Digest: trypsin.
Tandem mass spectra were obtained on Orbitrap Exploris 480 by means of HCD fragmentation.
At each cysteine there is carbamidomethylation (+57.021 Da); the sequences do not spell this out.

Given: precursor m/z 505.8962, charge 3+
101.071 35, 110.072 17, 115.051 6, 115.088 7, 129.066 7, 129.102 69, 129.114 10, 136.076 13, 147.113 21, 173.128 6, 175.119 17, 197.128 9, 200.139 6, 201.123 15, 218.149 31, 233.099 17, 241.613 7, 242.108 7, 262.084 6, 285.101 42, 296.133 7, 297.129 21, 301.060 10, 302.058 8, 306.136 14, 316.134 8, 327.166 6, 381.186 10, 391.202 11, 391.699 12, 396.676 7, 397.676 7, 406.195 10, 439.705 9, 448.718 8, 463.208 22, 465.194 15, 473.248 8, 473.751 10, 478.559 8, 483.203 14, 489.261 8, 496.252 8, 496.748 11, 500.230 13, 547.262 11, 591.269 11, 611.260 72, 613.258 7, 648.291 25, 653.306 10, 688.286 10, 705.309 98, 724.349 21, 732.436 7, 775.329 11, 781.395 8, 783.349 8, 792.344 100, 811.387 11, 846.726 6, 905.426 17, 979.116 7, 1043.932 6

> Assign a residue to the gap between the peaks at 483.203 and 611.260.
Spacing 128.057 -> glutamine (Q), residue mass 128.059.

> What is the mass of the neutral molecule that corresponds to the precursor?
The expression (m/z − 1.00728) × 3 evaluates to 1514.667 Da.

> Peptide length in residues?
13 residues in total.

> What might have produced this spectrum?
HM[+15.9949]PTQLSGGQCQR [0.99]

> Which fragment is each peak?
y1 +R 175.12, y3 +CQ 463.21, y4 +Q 591.27, y4^2 296.13, y5 +G 648.29, y6 +G 705.31, y7 +S 792.34, y7^2 396.68, y8 +L 905.43, b2 +HM[+15.9949] 285.10, b4 +PT 483.20, b4^2 242.11, b5 +Q 611.26, b5^2 306.14, b6 +L 724.35, b7 +S 811.39, b7^2 406.20, y5-17^2 316.13, y6-17 688.29, y7-17 775.33, b4-18 465.19, b4-18^2 233.10, b5-64 547.26, b5-18^2 297.13, b7-17^2 397.68, precursor-17^3 500.23, internal GG 115.05, internal LS-28 173.13, internal LS 201.12, internal PTQ 327.17, imm. Q 101.07, imm. H 110.07, imm. R 129.11

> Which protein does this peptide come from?
ABC transporter ATP-binding protein (DW712_17830, A0A414L4K5, Bacteroides intestinalis), residues 137 to 149 (not unique: other genes encoding it, 3).